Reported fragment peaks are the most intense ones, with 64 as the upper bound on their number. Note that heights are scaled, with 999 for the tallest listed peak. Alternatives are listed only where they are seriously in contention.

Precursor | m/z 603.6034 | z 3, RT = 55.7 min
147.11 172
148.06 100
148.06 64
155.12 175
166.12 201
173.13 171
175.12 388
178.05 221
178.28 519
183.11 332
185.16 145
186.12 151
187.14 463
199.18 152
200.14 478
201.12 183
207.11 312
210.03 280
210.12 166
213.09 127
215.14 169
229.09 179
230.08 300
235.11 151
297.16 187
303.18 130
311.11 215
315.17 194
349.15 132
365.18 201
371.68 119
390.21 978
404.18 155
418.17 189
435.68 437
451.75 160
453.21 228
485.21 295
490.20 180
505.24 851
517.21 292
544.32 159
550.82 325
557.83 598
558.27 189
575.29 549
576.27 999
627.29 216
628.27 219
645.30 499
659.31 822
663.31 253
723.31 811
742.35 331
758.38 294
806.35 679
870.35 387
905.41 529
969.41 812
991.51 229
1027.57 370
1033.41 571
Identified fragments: 175.12 [y1], 303.18 [y3], 390.21 [y4], 505.24 [y5], 723.31 [y7], 870.35 [y8], 435.68 [y8^2], 1033.41 [y9], 517.21 [y9^2], 315.17 [b3], 576.27 [b5], 663.31 [b6], 659.31 [y7-64], 806.35 [y8-64], 969.41 [y9-64], 485.21 [y9-64^2], 210.12 [b2-18], 297.16 [b3-18], 558.27 [b5-18], 645.30 [b6-18], 758.38 [b7-18], 200.14 [a2], 349.15 [internal SFN]
Candidates, best first:
1. QVSFNSIYM(ox)M(ox)ADSGAR (near certain, 99%)
Modifications: oxidation on M9 and oxidation on M10 | Precursor mass error: +0.8 ppm | Backbone bonds with an ion: 10 of 15 | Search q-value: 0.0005 | Protein match: DNA-directed RNA polymerase subunit beta' (rpoC, P0A8T8) | Location: 716-731 | Species: Escherichia coli | Measured neutral mass: 1807.788 Da | Order not fixed by the main ion series: Q1-S3, F4-N5, M10-A11, G14-A15

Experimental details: Material from Escherichia coli was analysed. The study develops and validates false-discovery-rate estimation for protein-protein interactions identified by crosslinking mass spectrometry in E. coli. In this dataset, complexes affinity-purified from E. coli K12 strains with endogenously SPA-tagged RpoB, NusG or YacL were crosslinked with the photoactivatable crosslinker sulfo-SDA. Crosslinked peptides were separated by size exclusion and acquired per fraction in duplicate injections to map the binding site of YacL on RNA polymerase. Sample conditions: run type: fraction series; strain: K12; material: affinity pull-down eluate from cell lysate; genotype: SPA-tagged rpoB; treatment: anti-FLAG pull-down, bait RpoB; extract: sulfo-SDA crosslinked tryptic peptides, peptide size exclusion fraction; fraction: SEC fraction 10. Protein digestion was performed with trypsin. Analysis was carried out on Orbitrap Fusion Lumos.